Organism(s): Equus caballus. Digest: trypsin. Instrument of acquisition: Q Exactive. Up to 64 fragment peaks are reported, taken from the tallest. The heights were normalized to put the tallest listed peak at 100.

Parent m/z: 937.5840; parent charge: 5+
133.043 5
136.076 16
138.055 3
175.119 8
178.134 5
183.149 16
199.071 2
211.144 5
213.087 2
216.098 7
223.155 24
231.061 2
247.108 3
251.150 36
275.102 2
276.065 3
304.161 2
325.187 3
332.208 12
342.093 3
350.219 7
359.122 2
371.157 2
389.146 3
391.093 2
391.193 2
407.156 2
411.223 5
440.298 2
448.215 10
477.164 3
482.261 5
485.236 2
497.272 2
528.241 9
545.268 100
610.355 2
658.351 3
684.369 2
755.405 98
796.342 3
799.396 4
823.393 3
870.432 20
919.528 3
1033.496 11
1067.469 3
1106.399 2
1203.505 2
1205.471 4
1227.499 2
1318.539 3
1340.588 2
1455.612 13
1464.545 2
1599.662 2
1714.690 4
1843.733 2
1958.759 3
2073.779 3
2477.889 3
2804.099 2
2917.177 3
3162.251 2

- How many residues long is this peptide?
  The peptide has 40 residues.

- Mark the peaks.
  133.043 immonium C(cam) | 136.076 immonium Y | 175.119 y(1) | 183.149 int(PI-CO) | 211.144 int(PI) | 213.087 int(DP) | 216.098 y(4)-NH3²⁺ | 223.155 a(2) | 231.061 int(DD) | 251.150 b(2) | 276.065 int(DC(cam)) | 304.161 y(2) | 332.208 b(3)-H2O | 350.219 b(3) | 371.157 int(PGSE) | 389.146 int(DC(cam)L) | 391.093 int(DDC(cam)) | 391.193 y(3) | 407.156 int(QYD) | 440.298 int(VRAI) | 448.215 y(4) | 528.241 y(5)-NH3 | 545.268 y(5) | 658.351 y(6) | 755.405 y(7) | 796.342 b(7) | 870.432 y(8) | 1033.496 y(9) | 1067.469 b(9) | 1227.499 b(10) | 1340.588 b(11) | 1455.612 b(12) | 1599.662 b(14) | 1714.690 b(15) | 1843.733 b(16) | 1958.759 b(17) | 2073.779 b(18) | 2477.889 b(21) | 2804.099 b(24) | 2917.177 b(25)

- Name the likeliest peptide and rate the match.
  HLVC(cam)NGDRDC(cam)LDGSDEDDC(cam)EDVRAIEDDC(cam)SQYDPIPGSER
Confidence: very high

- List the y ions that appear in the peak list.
  y1, y2, y3, y4, y5, y6, y7, y8 and y9.

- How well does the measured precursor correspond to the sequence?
  The expected m/z is 937.5825, making the error +1.6 ppm.